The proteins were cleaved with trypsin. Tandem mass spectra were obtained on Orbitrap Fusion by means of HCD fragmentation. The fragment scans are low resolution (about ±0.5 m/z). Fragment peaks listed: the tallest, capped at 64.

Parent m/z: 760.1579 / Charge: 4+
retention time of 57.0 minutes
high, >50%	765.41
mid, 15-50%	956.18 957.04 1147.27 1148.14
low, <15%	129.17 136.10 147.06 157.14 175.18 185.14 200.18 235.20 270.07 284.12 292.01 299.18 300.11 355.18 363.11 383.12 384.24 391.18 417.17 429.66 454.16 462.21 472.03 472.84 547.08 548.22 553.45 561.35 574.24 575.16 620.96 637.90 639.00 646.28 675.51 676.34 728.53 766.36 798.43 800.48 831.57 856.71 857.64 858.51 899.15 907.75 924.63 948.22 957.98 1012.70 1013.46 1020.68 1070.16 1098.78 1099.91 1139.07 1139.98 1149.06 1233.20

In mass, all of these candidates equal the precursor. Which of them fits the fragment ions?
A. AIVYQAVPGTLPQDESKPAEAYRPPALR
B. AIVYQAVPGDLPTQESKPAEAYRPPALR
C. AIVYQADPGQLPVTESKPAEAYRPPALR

Choose B, AIVYQAVPGDLPTQESKPAEAYRPPALR. Match counts for b and y ions: 17 for A, 23 for B and 15 for C.

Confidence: high
Interpreted peaks:
y1 175.18
y5 553.45
y6++ 355.18
y16++ 907.75
y17++ 956.18
y17+++ 637.90
y18++ 1012.70
y19++ 1070.16
y20++ 1098.78
y21++ 1147.27
y21+++ 765.41
y22+++ 798.43
b2 185.14
b3 284.12
b6 646.28
b18++ 948.22
y2-H2O 270.07
Imm-Y 136.10